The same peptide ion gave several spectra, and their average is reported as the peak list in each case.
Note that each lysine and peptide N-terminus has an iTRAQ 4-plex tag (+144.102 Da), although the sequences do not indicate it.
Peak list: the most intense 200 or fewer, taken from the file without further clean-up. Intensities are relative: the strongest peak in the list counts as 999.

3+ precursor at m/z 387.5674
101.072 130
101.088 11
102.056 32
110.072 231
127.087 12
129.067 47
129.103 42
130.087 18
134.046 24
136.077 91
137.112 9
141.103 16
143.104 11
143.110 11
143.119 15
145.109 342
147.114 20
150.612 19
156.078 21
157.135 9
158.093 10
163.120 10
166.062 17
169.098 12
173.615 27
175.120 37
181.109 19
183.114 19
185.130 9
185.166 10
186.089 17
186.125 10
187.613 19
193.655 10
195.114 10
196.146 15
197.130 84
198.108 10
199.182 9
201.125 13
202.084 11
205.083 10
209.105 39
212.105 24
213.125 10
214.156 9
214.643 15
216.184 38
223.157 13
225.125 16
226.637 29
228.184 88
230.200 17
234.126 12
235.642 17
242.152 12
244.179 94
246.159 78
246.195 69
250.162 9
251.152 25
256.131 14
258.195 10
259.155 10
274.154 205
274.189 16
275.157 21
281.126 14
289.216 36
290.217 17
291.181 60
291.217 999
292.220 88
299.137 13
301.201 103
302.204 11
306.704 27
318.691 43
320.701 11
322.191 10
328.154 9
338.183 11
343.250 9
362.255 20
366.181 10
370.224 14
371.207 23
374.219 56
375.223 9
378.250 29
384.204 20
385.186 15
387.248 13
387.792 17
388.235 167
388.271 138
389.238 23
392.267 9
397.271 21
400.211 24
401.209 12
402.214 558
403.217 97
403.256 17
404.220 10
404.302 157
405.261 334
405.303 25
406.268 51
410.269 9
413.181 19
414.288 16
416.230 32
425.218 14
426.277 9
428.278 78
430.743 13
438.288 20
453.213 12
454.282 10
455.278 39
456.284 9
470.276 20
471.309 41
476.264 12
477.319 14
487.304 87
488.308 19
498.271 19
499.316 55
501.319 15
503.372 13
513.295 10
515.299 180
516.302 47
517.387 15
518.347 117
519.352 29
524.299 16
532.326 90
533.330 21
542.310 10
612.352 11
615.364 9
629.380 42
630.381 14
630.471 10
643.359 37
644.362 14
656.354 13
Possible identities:
1. EQLQLNK, 99%
Modifications: only the fixed ones; Monoisotopic mass: 1159.6805 Da; Bonds covered: 6 of 6; Residues the ladder does not order: none
Fragment ions: {"291.217": "y1", "402.214": "b2", "145.109": "whole tag", "405.261": "y2", "274.154": "b1", "515.299": "b3", "101.072": "imm Q", "518.347": "y3", "403.217": "b2 iso1", "292.220": "y1 iso1", "487.304": "a3", "246.159": "a1", "374.219": "a2", "406.268": "y2 iso1", "516.302": "b3 iso1", "629.380": "y4-17", "643.359": "b4", "102.056": "imm E", "519.352": "y3 iso1", "275.157": "b1 iso1", "384.204": "b2-18", "488.308": "a3 iso1", "498.271": "b3-17", "274.189": "y1-17", "501.319": "y3-17", "385.186": "b2-17", "644.362": "b4 iso1", "630.381": "y4-17 iso1", "387.248": "y2-18", "242.152": "int. QL", "404.220": "b2 iso2", "615.364": "a4", "214.156": "int. QL-28", "375.223": "a2 iso1"}

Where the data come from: This sample is of Plasmodium falciparum origin. Fragmentation was done with HCD.